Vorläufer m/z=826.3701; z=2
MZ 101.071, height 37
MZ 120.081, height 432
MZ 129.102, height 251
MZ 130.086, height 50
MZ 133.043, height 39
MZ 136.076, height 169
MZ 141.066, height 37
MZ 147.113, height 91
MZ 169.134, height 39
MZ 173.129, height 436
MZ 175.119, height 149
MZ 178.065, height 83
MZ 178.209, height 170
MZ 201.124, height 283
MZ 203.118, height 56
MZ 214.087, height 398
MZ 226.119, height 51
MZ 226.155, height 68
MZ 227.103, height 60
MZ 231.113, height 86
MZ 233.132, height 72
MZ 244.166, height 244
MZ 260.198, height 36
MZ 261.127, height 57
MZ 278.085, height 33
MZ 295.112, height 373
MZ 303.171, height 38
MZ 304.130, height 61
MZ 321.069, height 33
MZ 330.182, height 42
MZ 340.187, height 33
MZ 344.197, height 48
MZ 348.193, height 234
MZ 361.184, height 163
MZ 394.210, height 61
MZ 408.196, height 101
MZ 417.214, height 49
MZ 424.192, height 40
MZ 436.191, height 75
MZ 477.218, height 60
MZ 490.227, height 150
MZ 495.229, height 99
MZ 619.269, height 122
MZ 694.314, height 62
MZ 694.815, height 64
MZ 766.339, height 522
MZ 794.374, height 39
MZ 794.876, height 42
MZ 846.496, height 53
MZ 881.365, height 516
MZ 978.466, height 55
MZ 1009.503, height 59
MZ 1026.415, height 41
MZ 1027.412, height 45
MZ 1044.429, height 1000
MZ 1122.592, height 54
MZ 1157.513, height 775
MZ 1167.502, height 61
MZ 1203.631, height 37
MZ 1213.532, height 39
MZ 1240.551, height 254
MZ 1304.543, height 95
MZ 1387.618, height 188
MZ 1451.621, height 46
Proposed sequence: SIFM(ox)LYDFEEGER
Estimated confidence: confident
Mods: oxidation on M4
Elemental formula: C74H106N16O25S
Precursor mass error: +1.3 ppm
Matched intensity: 71%
Stretches of unproven order: S1-I2, G11-E12
Annotation:
1044.429,y8
1157.513,y9
766.339,y6
881.365,y7
173.129,a2
120.081,Imm-F
295.112,int(FM(ox))
201.124,b2
1240.551,y10-CH4SO
348.193,b3
1387.618,y11-CH4SO
136.076,Imm-Y
361.184,y3
490.227,y4
175.119,y1
619.269,y5
408.196,int(IFM(ox))
495.229,b4
1304.543,y10
233.132,int(M(ox)L-CO)
477.218,b4-H2O
261.127,int(M(ox)L)
1451.621,y11
1027.412,y8-H2O M+1
794.876,prec-CH4SO^2 M+1
330.182,b3-H2O
1026.415,y8-H2O
424.192,int(M(ox)LY)
794.374,prec-CH4SO^2

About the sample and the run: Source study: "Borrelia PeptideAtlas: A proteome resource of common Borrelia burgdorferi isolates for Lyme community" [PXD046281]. The sample was taken from Borreliella burgdorferi. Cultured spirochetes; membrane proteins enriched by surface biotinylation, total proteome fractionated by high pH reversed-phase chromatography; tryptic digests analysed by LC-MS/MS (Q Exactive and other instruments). Sample conditions: run type: fraction series; strain: B31-5A4; extract: total proteome, high pH reversed-phase fractionation; fraction: fraction 13.